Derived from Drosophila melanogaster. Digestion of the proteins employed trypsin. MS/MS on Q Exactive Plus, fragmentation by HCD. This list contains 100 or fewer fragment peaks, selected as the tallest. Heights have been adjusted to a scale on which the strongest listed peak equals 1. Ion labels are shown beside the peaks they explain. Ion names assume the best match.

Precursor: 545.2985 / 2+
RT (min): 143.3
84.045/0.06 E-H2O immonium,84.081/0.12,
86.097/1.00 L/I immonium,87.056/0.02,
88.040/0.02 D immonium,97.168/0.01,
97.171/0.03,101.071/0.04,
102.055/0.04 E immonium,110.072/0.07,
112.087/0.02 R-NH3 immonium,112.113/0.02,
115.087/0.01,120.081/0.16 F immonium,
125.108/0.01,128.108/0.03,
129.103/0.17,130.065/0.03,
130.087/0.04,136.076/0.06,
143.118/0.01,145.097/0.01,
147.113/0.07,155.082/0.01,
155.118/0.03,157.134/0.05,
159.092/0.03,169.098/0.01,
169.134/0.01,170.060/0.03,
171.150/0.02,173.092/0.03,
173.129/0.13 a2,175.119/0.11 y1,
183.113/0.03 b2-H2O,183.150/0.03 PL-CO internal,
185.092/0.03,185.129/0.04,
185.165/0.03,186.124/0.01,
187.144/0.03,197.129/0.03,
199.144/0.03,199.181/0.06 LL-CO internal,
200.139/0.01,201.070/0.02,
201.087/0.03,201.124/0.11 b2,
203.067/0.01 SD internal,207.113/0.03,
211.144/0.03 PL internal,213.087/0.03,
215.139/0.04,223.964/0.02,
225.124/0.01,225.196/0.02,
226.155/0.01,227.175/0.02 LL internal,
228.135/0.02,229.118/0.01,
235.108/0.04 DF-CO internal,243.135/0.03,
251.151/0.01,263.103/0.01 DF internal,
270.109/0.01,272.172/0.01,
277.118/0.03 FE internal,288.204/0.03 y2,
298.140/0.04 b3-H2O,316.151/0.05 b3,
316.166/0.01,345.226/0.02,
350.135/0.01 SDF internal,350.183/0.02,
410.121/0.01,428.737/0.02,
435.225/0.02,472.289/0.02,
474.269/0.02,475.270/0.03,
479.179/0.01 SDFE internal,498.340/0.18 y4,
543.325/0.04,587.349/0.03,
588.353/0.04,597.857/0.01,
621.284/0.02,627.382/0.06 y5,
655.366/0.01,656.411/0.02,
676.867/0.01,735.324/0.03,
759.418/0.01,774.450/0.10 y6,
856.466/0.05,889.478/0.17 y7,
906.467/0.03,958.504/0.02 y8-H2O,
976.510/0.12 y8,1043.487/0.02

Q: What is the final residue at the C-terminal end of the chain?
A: Arginine, R.

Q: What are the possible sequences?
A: {"LSDFEPLLR": "confident, 99%"}

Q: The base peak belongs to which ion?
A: Identity of m/z 86.097: L/I immonium - the immonium ion of leucine or isoleucine.